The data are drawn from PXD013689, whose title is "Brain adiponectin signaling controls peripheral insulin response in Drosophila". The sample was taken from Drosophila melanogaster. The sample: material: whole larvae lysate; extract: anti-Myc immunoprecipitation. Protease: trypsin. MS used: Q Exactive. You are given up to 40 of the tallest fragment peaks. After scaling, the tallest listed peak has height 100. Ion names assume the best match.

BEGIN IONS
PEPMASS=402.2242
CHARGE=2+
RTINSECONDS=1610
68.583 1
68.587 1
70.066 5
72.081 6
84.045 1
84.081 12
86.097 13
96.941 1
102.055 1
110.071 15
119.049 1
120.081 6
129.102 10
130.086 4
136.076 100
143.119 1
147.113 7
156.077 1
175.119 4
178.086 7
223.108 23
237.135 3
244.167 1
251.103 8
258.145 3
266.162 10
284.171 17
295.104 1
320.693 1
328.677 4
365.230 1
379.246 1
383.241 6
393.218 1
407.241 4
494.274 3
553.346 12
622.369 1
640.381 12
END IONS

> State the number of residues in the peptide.
Length: 7 residues.

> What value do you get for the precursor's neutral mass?
802.434 Da, the result of (m/z minus 1.00728) times 2.

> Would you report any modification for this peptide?
No modification to report.

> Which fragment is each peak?
147.113 (y1); 284.171 (y2); 383.241 (y3); 553.346 (y5); 640.381 (y6); 320.693 (y6^2+); 251.103 (b2); 129.102 (y1-18); 130.086 (y1-17); 266.162 (y2-18); 365.230 (y3-18); 622.369 (y6-18); 223.108 (a2); 393.218 (p-18^2+); 237.135 (int(VH)); 258.145 (int(SGI)); 407.241 (int(GIVH)); 72.081 (immonium V); 84.081 (immonium K-17); 86.097 (immonium L/I); 110.071 (immonium H); 136.076 (immonium Y)

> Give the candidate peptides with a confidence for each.
YSGIVHK
Confidence: 99%
Other candidates: nothing close

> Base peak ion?
m/z 136.076 is immonium Y: the immonium ion of tyrosine.